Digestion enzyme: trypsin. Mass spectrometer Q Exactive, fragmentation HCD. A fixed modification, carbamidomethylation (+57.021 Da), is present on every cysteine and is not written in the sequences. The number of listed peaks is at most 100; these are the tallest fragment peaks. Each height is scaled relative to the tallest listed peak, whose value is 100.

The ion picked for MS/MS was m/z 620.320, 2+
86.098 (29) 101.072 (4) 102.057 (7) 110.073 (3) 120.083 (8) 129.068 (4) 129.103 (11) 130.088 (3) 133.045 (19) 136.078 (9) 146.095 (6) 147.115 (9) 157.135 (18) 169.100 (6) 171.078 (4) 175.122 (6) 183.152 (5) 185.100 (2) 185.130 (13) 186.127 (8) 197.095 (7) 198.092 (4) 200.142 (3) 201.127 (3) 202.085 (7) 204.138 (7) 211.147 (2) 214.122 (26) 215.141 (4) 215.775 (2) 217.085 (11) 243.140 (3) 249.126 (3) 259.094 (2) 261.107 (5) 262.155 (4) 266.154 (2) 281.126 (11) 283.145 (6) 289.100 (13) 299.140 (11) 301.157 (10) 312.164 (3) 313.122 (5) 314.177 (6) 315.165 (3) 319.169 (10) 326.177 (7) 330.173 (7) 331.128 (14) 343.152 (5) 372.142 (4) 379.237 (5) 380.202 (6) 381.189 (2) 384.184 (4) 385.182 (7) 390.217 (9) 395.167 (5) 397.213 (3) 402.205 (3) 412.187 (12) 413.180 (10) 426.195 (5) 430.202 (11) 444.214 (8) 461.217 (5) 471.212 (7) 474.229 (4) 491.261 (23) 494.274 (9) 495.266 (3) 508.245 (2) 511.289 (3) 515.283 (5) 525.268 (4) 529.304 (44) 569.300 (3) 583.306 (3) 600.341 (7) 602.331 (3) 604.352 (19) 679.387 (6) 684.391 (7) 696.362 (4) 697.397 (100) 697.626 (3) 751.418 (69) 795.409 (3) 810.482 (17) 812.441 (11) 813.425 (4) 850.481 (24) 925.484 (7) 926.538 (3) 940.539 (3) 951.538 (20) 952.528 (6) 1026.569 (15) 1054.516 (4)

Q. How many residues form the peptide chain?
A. 12 residues in total.

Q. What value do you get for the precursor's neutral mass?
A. 1238.625 Da, from (m/z − 1.00728) × 2.

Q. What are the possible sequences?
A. AGCTVFITGASR [confident, 99%]

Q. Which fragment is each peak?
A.
m/z 751.42: y7
m/z 86.10: immonium L/I
m/z 850.48: y8
m/z 491.26: y5
m/z 951.54: y9
m/z 133.05: immonium C(cam)
m/z 604.35: y6
m/z 289.10: b3
m/z 390.22: y4
m/z 120.08: immonium F
m/z 471.21: b5-H2O
m/z 175.12: y1
m/z 261.11: a3
m/z 129.07: b2
m/z 101.07: a2
m/z 372.14: b4-H2O
m/z 262.16: y2
m/z 474.23: y5-NH3